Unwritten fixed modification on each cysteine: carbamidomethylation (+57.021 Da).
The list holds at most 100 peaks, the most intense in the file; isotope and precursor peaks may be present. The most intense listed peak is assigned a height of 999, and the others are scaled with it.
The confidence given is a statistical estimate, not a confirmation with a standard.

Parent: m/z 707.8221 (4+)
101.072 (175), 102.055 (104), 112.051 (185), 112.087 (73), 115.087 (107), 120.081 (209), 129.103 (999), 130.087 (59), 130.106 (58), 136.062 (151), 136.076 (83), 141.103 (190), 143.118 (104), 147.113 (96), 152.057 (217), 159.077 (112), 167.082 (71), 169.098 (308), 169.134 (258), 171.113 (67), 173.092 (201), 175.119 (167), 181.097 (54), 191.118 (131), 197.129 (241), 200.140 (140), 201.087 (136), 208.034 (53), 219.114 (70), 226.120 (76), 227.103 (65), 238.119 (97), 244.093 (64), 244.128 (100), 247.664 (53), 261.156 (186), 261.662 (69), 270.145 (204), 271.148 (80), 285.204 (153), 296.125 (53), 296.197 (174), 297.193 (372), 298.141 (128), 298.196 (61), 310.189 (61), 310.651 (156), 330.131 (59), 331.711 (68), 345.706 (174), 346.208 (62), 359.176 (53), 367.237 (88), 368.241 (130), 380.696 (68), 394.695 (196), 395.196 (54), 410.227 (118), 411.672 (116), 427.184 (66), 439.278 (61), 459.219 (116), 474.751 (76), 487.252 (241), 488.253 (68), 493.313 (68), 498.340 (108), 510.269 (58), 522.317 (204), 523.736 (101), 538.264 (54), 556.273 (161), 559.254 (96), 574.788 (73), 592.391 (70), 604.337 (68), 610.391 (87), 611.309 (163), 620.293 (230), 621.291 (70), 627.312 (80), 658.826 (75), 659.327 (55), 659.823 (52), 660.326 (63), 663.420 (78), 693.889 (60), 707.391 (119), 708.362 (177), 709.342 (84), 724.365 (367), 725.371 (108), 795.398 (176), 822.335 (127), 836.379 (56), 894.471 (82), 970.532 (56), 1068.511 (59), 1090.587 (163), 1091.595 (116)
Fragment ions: 102.055 is Imm-E, 112.087 is Imm-R-NH3, 129.103 is y1-H2O, 130.087 is y1-NH3, 130.106 is y1-H2O 13C, 147.113 is y1, 244.128 is y4^2, 261.156 is y2, 285.204 is b2, 296.125 is b7^3, 296.197 is int(PVV), 297.193 is int(PAK), 298.141 is int(PAE), 298.196 is int(PAK) 13C, 310.651 is b5-H3PO4^2, 330.131 is int(AEE), 359.176 is b6-H3PO4^2, 367.237 is int(PVVA), 368.241 is b3-H3PO4, 394.695 is b7-H3PO4^2, 395.196 is b7-H3PO4^2 13C, 411.672 is y7^2, 427.184 is int(PAEE), 439.278 is b4-H3PO4, 459.219 is b8-H3PO4^2, 487.252 is y4, 488.253 is y4 13C, 493.313 is int(PAKPV), 523.736 is b9-H3PO4^2, 556.273 is y5-H3PO4, 559.254 is b10-H3PO4^2, 592.391 is int(PAKPVV), 620.293 is b5-H3PO4, 621.291 is b5-H3PO4 13C, 627.312 is y6-H3PO4, 658.826 is y12^2, 659.327 is y12^2 13C, 659.823 is y12^2 13C2, 660.326 is y12^2 13C3, 693.889 is y14-H3PO4^2, 724.365 is y7-H3PO4, 725.371 is y7-H3PO4 13C, 795.398 is y8-H3PO4, 822.335 is y7, 894.471 is y9-H3PO4, 1090.587 is y11-H3PO4, 1091.595 is y11-H3PO4 13C
Possible sequences:
- RKT[+79.9663]AT[+79.9663]PAEEAEPAKPVVAPAS[+79.9663]PENK (almost certain, 99%)
Modifications: phosphorylation on T3, phosphorylation on T5 and phosphorylation on S21
Calculated monoisotopic mass: 2827.2596 Da
Error: -0.1 ppm
Share of listed intensity explained: 51%
Neutral mass: 2827.259 Da
Order not shown by the fragments: R1-K2, T3-A7, E8-A13, K14-A18, P19-S21, P22-E23

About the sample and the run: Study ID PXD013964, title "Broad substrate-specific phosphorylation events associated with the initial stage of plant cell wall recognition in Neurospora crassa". Species sampled: Neurospora crassa. Conditions of this sample: strain: FGSC 2489; genotype: wild type; medium: Vogel's salts, pre-grown on 2% sucrose; treatment: cellobiose; dose: 0.5%; time: 2 minute; extract: IMAC phosphopeptide enrichment. The mass spectrometer used for acquisition was Q Exactive.